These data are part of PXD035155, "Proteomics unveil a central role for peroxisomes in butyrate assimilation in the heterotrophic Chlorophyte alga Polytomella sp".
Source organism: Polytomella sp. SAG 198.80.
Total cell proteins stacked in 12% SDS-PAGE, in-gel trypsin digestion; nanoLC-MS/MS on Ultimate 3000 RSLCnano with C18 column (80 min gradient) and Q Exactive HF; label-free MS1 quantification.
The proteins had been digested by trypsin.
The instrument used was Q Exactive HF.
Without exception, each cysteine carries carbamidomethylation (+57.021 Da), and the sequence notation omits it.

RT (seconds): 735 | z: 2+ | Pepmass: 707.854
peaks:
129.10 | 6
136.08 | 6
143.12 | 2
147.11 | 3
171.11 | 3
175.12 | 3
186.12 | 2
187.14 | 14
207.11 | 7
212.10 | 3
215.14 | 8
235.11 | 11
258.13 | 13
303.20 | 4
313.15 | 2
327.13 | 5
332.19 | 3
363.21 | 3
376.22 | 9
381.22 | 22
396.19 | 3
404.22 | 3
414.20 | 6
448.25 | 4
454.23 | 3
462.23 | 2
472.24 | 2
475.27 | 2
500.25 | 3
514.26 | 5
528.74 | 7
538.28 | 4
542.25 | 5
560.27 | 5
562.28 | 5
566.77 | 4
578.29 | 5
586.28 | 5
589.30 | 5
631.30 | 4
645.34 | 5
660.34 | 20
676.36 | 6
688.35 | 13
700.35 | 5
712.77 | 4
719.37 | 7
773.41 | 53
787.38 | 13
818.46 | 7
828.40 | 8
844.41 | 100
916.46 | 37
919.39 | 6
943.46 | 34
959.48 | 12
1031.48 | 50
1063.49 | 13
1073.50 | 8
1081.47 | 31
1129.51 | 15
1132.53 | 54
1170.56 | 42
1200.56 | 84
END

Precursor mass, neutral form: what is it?
Using (m/z − 1.00728) × 2, the mass is 1413.693 Da.

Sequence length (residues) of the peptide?
Its length is 14 residues.

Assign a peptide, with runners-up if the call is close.
TIAGEVGSSTMPHK - very high, 99%

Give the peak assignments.
y12 = 1200.56, y9 = 943.46, y3 = 381.22, y11 = 1129.51, a2 = 187.14, y7 = 787.38, b2 = 215.14, y1-H2O = 129.10, y6 = 700.35, y3-H2O = 363.21, b5-H2O = 454.23, y1 = 147.11, b5 = 472.24

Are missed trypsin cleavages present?
None.

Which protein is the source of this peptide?
Adenylosuccinate lyase (PPAR00522_LOCUS1278, A0A7S0Y9W8, Polytomella parva), residues 345 to 358.